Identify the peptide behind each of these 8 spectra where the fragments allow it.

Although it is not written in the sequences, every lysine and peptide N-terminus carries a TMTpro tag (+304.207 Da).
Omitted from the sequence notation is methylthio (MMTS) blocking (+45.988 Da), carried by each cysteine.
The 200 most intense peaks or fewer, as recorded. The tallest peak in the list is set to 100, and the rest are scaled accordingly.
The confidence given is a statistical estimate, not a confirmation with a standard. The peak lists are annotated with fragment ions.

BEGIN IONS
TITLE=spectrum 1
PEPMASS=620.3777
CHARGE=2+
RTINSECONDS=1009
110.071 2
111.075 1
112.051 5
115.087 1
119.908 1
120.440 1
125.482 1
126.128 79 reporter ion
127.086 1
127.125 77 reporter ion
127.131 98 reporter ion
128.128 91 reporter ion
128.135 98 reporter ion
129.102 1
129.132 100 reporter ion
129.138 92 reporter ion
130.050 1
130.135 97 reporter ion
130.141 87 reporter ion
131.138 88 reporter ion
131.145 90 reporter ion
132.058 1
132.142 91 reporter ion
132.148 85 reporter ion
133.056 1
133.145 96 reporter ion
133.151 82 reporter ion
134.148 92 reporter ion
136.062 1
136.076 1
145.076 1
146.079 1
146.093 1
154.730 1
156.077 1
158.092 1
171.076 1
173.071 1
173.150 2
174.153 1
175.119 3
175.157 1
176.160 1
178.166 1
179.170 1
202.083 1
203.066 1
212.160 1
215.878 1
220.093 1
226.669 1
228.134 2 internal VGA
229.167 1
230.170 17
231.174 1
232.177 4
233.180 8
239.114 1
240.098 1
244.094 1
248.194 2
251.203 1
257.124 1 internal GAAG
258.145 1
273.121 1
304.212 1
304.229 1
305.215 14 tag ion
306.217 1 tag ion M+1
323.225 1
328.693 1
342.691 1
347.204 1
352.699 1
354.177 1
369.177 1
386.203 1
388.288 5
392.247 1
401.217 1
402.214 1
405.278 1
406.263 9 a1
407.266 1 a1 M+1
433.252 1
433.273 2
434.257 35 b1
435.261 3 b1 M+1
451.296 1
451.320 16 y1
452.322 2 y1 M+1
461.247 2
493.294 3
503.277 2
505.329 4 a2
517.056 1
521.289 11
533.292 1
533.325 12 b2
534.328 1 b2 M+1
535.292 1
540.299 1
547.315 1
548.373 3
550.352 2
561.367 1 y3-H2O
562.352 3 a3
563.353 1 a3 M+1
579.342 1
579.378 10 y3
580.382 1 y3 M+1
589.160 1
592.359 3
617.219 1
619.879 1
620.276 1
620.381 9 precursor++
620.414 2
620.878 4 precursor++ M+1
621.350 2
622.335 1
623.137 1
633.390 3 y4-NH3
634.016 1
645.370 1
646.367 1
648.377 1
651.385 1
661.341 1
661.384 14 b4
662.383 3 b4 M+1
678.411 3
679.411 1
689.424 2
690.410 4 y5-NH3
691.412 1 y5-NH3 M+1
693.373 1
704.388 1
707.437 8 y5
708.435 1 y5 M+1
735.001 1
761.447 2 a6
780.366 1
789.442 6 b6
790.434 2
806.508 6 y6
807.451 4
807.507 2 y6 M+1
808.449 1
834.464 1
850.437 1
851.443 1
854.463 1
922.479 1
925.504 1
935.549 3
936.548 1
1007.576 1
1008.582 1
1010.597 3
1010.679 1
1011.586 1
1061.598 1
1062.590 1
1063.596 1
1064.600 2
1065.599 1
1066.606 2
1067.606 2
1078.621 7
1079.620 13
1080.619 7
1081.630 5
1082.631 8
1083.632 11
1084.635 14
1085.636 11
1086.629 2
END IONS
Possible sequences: {"EVGAAGK": "70%"}

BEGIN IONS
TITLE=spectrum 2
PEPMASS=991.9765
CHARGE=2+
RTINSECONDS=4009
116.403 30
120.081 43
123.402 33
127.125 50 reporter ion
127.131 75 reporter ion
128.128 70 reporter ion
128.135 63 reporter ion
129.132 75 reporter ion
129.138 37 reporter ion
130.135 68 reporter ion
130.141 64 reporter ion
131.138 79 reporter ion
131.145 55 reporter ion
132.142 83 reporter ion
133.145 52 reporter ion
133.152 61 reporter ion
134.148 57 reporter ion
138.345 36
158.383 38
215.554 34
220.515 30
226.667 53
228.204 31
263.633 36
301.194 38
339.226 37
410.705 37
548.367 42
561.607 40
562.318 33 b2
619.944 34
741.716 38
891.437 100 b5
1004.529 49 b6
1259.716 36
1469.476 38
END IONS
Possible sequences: {"QEEEALLSEMDVTGQ": "60%"}

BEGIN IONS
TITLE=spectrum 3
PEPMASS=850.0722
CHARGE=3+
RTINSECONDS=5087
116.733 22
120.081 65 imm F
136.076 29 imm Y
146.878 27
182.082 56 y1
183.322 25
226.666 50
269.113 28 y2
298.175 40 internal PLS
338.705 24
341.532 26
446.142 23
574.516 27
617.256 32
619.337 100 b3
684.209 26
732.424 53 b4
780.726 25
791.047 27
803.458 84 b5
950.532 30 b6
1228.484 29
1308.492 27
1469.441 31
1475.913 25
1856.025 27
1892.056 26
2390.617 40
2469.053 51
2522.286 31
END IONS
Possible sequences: {"GQELAFPLSPDWQVDYESY": "90%"}
Precursor error: -7.2 ppm
Explained intensity: 44%
Bond coverage: 6 of 18
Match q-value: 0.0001
Source protein: Elongation factor 1-gamma (EEF1G, P26641)
Species: Homo sapiens
Order not shown by the fragments: G1-E3, P7-E17

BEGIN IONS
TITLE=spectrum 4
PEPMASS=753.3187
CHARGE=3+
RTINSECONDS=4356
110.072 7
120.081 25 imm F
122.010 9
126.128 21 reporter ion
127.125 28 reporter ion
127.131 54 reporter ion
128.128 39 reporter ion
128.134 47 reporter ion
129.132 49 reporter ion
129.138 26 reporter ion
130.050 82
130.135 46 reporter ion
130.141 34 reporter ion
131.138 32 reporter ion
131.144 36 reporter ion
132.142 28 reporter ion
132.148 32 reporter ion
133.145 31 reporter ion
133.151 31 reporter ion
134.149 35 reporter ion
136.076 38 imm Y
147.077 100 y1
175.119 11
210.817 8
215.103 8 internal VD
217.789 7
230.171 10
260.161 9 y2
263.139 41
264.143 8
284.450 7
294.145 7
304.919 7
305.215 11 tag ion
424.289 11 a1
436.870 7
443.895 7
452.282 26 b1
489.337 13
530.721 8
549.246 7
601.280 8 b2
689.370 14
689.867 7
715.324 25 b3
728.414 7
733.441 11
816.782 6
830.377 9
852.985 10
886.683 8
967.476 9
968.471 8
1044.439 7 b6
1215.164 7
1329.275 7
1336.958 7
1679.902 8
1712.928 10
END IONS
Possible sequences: {"FCNVDDDELREYCIQ": "85%"}
Precursor error: -6.3 ppm
Explained intensity: 69%
Bond coverage: 6 of 14
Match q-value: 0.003
Source protein: Cullin-associated NEDD8-dissociated protein 1 (CAND1, Q86VP6)
Species: Homo sapiens
Order not shown by the fragments: V4-D6, D7-C13

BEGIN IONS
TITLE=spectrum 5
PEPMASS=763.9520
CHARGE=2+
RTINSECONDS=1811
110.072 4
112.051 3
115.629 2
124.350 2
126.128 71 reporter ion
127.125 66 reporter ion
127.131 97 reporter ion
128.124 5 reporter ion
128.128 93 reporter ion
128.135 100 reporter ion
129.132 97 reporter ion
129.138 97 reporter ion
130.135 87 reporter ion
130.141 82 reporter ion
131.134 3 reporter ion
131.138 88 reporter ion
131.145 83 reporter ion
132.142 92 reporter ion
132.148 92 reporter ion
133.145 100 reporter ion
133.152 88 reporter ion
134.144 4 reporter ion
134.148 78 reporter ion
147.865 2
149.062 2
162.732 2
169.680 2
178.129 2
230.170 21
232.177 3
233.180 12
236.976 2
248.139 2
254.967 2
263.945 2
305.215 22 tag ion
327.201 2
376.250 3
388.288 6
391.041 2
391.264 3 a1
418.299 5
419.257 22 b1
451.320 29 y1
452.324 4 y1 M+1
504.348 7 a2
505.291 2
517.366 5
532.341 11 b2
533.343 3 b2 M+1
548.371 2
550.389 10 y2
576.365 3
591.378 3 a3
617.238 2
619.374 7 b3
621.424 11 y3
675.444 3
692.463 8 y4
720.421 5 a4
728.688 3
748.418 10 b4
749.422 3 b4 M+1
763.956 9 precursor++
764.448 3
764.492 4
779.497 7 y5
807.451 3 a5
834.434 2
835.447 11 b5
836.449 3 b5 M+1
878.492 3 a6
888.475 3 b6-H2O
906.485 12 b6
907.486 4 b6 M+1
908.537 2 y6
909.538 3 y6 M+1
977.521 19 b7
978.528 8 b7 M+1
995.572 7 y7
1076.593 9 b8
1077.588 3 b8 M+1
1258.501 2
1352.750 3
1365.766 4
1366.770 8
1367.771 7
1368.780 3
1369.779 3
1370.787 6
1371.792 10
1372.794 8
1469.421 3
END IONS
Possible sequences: {"NLSESAAVK": "99%"}
Precursor error: -4.4 ppm
Explained intensity: 91%
Bond coverage: 8 of 8
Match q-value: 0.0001
Source protein: Parkinson disease protein 7 (PARK7, Q99497)
Species: Homo sapiens
Order not shown by the fragments: none

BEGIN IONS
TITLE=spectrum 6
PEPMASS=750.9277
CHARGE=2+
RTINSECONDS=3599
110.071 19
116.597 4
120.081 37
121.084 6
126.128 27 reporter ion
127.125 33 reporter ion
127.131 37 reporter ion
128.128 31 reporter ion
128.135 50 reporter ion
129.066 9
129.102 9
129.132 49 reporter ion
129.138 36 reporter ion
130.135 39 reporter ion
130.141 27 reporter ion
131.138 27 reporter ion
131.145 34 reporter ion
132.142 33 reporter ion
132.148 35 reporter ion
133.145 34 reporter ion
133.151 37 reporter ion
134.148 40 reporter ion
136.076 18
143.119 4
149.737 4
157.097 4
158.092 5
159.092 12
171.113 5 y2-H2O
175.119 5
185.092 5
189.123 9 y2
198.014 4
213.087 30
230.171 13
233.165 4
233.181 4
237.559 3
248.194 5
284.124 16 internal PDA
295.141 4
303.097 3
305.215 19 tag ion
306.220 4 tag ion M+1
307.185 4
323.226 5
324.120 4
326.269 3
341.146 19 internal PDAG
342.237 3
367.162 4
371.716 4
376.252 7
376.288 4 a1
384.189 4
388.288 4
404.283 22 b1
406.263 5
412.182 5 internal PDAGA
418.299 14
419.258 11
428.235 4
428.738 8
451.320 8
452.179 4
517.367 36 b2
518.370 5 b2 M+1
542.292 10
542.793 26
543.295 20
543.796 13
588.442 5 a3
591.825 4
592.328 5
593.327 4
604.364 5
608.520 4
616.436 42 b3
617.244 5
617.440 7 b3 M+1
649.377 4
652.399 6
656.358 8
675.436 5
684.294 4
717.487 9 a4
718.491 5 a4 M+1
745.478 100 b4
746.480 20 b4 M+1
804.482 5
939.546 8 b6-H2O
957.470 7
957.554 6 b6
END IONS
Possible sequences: {"VLVEPDAGAGVAV": "99%"}
Precursor error: -7.4 ppm
Explained intensity: 67%
Bond coverage: 6 of 12
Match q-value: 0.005
Source protein: Enoyl-CoA delta isomerase 1, mitochondrial (ECI1, P42126)
Species: Homo sapiens
Order not shown by the fragments: P5-D6, A7-V11, A12-V13

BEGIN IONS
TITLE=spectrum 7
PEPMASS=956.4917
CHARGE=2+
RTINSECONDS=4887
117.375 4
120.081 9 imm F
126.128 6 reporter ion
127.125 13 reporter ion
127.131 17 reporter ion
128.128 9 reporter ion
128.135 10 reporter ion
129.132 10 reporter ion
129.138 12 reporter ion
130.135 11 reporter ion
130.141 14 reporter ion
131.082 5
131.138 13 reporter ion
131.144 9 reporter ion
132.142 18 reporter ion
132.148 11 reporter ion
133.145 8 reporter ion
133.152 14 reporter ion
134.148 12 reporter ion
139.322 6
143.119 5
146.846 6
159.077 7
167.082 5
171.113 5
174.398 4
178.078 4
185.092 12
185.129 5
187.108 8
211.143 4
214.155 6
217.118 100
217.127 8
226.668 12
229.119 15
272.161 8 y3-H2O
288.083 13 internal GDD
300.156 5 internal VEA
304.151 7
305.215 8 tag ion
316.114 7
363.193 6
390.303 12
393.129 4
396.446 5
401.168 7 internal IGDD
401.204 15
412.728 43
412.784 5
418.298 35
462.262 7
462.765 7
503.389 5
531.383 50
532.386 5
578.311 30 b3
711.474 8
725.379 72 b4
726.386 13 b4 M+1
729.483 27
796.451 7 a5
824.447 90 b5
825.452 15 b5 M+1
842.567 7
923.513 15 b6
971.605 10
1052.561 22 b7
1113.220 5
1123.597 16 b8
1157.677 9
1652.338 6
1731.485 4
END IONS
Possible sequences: {"SADFVVEAIGDDVGTL": "90%"}
Precursor error: -5.7 ppm
Explained intensity: 50%
Bond coverage: 6 of 15
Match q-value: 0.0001
Source protein: Filamin-A (FLNA, P21333)
Species: Homo sapiens
Order not shown by the fragments: S1-D3, I9-L16

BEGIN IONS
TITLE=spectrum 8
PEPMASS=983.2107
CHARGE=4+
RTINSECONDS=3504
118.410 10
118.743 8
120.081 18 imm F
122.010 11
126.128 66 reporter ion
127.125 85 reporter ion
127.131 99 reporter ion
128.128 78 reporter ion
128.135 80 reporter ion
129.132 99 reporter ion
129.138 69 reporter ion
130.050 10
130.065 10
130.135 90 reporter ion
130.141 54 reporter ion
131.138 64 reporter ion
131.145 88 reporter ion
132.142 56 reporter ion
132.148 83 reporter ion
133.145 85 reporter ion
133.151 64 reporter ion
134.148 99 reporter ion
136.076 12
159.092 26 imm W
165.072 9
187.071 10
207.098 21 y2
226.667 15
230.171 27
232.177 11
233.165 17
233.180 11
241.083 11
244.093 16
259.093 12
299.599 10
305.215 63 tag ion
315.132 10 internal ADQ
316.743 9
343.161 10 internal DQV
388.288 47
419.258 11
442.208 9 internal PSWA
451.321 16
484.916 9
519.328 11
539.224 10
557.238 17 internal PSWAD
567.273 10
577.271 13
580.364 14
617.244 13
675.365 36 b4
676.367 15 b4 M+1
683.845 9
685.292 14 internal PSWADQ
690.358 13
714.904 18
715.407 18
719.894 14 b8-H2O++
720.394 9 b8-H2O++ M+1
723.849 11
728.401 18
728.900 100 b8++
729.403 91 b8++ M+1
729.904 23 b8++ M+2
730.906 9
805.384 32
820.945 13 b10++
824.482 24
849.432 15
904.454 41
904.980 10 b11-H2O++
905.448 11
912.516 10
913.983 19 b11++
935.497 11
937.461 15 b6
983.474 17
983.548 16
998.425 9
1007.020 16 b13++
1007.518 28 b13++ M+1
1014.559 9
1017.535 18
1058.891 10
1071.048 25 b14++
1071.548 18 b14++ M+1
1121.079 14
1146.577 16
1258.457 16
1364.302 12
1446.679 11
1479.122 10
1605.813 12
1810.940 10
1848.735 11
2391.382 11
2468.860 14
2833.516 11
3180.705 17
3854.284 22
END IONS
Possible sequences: {"PTGDFDSKPSWADQVEEEGEDDKCVTS": "90%"}
Precursor error: -7.7 ppm
Explained intensity: 68%
Bond coverage: 8 of 26
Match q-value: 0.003
Source protein: Eukaryotic translation initiation factor 3 subunit G (EIF3G, O75821)
Species: Homo sapiens
Order not shown by the fragments: P1-D4, F5-D6, S7-K8, P9-S10, A12-D13, V15-V25, T26-S27

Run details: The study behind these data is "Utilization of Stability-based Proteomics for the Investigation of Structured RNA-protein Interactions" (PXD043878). Derived from Homo sapiens. The digest was prepared with trypsin. Fragmentation: HCD; instrument: Orbitrap Exploris 480.